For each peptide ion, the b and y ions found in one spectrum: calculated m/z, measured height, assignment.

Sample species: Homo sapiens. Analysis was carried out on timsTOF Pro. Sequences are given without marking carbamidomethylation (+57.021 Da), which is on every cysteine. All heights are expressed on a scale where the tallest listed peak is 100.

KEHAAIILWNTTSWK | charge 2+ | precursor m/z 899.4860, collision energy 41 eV
333.192 100 y2
395.204 96 b3
466.241 80 b4
521.272 65 y4
537.278 77 b5
650.362 67 b6
736.362 25 y6
763.446 100 b7
876.530 55 b8
922.442 68 y7
1035.526 96 y8
1148.610 49 y9
1261.694 52 y10

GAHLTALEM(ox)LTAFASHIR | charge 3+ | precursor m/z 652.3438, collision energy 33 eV
256.651 34 y4^2
266.125 30 b3
288.203 17 y2
332.692 33 b7^2
365.703 21 y6^2
379.209 39 b4
397.214 32 b8^2
401.222 49 y7^2
425.262 26 y3
451.746 20 y8^2
470.731 57 b9^2
480.257 17 b5
508.288 15 y9^2
512.294 43 y4
527.273 29 b10^2
551.294 32 b6
577.797 20 b11^2
581.805 9 y10^2
583.331 95 y5
613.316 23 b12^2
646.327 13 y11^2
664.378 40 b7
730.399 100 y6
738.387 22 y13^2
765.885 19 b15^2
788.911 17 y14^2
793.420 49 b8
801.437 96 y7
834.414 10 b16^2
902.484 69 y8
940.456 26 b9
1015.568 30 y9
1053.540 14 b10
1162.604 15 y10
1225.625 6 b12
1291.646 7 y11
1404.730 10 y12

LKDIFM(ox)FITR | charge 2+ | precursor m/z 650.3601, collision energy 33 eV
242.186 47 b2
276.167 77 y2
357.213 95 b3
389.251 72 y3
470.297 50 b4
536.319 34 y4
617.366 27 b5
683.354 23 y5
830.423 43 y6
911.470 24 b7
943.507 55 y7
1058.534 100 y8

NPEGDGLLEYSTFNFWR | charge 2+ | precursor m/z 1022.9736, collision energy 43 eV
341.146 79 b3
361.198 100 y2
398.167 77 b4
513.194 39 b5
570.215 100 b6
683.299 61 b7
769.378 86 y5
796.384 55 b8
870.426 38 y6
925.426 46 b9
957.458 20 y7
1088.490 100 b10
1120.521 45 y8

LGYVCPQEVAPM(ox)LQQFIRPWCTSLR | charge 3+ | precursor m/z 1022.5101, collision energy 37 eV
334.176 100 b3
375.235 41 y3
433.245 29 b4
593.275 42 b5
668.353 35 y10^2
796.412 30 y12^2
818.387 7 b7
852.954 34 y13^2
947.429 28 b8
974.998 23 y15^2
1010.516 23 y16^2
1046.498 6 b9
1060.051 53 y17^2
1117.535 26 b10
1124.572 35 y18^2
1215.609 6 b20^2
1237.128 53 y20^2
1317.143 23 y21^2

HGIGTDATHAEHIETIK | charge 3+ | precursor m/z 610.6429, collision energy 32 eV
195.088 13 b2
260.197 27 y2
308.172 15 b3
361.245 14 y3
365.193 12 b4
445.709 13 b9^2
466.241 13 b5
470.759 20 y8^2
481.228 25 b10^2
490.287 27 y4
539.288 25 y9^2
545.749 39 b11^2
581.268 26 b6
589.812 11 y10^2
603.371 24 y5
614.279 100 b12^2
625.330 24 y11^2
652.305 9 b7
670.821 18 b13^2
682.844 13 y12^2
733.368 11 y13^2
735.342 21 b14^2
740.430 14 y6
753.353 21 b8
761.878 15 y14^2
785.866 15 b15^2
818.420 18 y15^2
842.408 10 b16^2
846.931 25 y16^2
869.473 25 y7
890.411 13 b9
940.510 12 y8
961.449 21 b10
1077.569 7 y9
1090.491 12 b11
1178.616 12 y10

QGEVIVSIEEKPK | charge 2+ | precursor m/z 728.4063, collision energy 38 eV
244.166 26 y2
315.130 90 b3
372.261 54 y3
414.198 50 b4
501.303 31 y4
527.282 29 b5
626.351 31 b6
630.346 41 y5
713.383 30 b7
743.430 11 y6
826.467 12 b8
830.462 98 y7
929.530 100 y8
1042.614 47 y9
1141.683 12 y10
1327.747 7 y12

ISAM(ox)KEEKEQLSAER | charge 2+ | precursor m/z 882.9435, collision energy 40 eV
375.199 61 y3
419.196 68 b4
462.231 12 y4
547.291 28 b5
575.315 100 y5
676.333 23 b6
703.373 61 y6
805.376 11 b7
832.416 41 y7
933.471 41 b8
960.511 61 y8
1062.514 21 b9
1089.553 22 y9
1190.572 43 b10
1218.596 50 y10
1346.691 47 y11

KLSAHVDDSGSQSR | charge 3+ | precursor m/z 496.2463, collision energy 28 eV
269.161 57 b5^2
376.208 52 b7^2
390.210 60 y3
400.255 31 b4
477.238 32 b9^2
477.242 20 y4
534.263 48 y5
537.314 46 b5
544.242 100 y10^2
579.760 27 y11^2
621.295 51 y6
623.276 59 y12^2
679.818 39 y13^2
736.322 49 y7
851.349 52 y8
950.417 52 y9
953.469 57 b9
1087.476 28 y10

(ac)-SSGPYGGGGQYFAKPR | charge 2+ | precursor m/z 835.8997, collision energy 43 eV
217.082 34 b2
272.172 100 y2
274.103 13 b3
371.156 25 b4
400.267 38 y3
471.304 35 y4
534.219 16 b5
591.241 41 b6
618.372 38 y5
648.262 19 b7
762.305 15 b9
781.436 36 y6
890.364 10 b10
909.494 7 y7
966.516 16 y8
1023.537 27 y9
1053.427 8 b11
1080.558 30 y10
1137.580 37 y11
1200.496 16 b12
1271.533 16 b13
1300.643 22 y12
1397.696 14 y13
1399.628 9 b14
1454.718 21 y14

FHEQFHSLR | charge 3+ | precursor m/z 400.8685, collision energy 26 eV
288.203 79 y2
375.235 100 y3
414.177 98 b3
458.735 67 y7^2
512.294 92 y4
659.362 70 y5
689.304 75 b5
787.421 67 y6

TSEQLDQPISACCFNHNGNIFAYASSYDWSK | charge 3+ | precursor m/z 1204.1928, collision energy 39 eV
420.224 11 y3
559.272 33 b5
674.299 83 b6
785.346 77 y6
802.358 100 b7
872.378 41 y7
943.416 68 y8
1012.495 46 b9
1087.455 77 b19^2
1106.479 13 y9
1140.992 40 y19^2
1143.997 40 b20^2
1170.564 32 b11
1217.531 55 b21^2
1253.050 10 b22^2
1300.042 50 y22^2
1324.584 23 y11
1370.100 67 b24^2
1405.110 58 y24^2
1469.140 69 y25^2
1526.653 26 y26^2
1583.195 83 y27^2
1596.177 55 b28^2